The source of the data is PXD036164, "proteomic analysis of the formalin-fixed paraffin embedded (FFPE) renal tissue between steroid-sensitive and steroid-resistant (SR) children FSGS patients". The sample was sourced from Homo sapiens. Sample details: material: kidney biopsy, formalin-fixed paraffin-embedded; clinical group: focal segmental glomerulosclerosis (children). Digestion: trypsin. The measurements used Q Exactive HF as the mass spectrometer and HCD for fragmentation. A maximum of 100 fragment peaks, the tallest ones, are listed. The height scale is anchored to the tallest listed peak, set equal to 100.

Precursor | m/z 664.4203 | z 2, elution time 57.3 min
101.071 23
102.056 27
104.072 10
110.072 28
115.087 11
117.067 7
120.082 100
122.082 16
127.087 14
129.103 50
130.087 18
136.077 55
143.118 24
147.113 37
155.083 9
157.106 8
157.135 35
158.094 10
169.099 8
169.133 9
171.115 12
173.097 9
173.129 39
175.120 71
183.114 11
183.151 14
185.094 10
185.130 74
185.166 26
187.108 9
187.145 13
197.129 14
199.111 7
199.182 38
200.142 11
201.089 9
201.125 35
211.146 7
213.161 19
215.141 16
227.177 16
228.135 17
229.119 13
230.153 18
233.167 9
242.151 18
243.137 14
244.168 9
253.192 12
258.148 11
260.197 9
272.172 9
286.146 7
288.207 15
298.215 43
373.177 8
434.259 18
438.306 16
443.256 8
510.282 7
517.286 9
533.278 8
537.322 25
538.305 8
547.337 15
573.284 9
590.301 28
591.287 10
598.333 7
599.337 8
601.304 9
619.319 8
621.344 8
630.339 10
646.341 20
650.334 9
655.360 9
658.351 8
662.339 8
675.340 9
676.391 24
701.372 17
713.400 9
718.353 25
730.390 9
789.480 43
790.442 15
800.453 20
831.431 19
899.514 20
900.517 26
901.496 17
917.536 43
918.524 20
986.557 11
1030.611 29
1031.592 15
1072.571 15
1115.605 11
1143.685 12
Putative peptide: LALIQLQ(deam)ISSIK, 0.99
Mass error: +10.4 ppm
Backbone bonds with an ion: 9 of 11
Protein match: Omega-amidase NIT2 (NIT2, Q9NQR4)
Protein's organism: Homo sapiens
Measured neutral mass: 1326.826 Da
Order not shown by the fragments: L1-A2
Annotation: 147.113: y1 | 260.197: y2 | 434.259: y4 | 547.337: y5 | 676.391: y6 | 789.480: y7 | 917.536: y8 | 1030.611: y9 | 1143.685: y10 | 185.130: b2 | 298.215: b3 | 129.103: y1-H2O | 130.087: y1-NH3 | 899.514: y8-H2O | 900.517: y8-NH3 | 157.135: a2 | 101.071: imm Q